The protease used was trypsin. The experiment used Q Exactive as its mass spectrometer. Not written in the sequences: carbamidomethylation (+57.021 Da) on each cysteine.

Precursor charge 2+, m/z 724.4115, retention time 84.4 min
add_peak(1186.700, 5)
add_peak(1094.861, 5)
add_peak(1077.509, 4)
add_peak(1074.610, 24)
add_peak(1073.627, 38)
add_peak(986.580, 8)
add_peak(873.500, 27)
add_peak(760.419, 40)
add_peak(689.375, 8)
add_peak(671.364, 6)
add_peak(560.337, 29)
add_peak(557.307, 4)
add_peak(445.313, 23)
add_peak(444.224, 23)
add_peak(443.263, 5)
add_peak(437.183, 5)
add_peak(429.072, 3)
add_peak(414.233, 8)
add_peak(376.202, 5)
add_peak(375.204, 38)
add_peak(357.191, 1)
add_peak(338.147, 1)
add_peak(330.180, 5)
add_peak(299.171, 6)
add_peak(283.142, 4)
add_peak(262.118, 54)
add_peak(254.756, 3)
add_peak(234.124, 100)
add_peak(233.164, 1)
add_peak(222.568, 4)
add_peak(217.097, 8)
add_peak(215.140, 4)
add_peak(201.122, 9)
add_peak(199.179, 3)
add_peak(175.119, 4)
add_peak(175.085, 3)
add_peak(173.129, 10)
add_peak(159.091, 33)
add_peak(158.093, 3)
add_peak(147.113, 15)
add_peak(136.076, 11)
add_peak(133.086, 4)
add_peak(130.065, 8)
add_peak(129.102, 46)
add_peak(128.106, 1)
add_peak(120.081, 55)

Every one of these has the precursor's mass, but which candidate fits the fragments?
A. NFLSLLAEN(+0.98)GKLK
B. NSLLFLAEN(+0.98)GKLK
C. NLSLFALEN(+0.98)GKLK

Answer: A, NFLSLLAEN(+0.98)GKLK. Series b and y, matched ions: 11 for A, 6 for B and 5 for C.

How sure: almost certain, 99%
Peak assignments:
a2	234.12
imm F	120.08
b2	262.12
y1-H2O	129.10
y7	760.42
y10	1073.63
b3	375.20
y5	560.34
y8	873.50
b4-H2O	444.22
y4	445.31
y1	147.11
int(LS-CO)	173.13
int(LS)	201.12
y6	689.38
int(N(+0.98)GKL)	414.23
y9	986.58
b6-NH3	671.36
y11	1186.70
b5-H2O	557.31
b3-H2O	357.19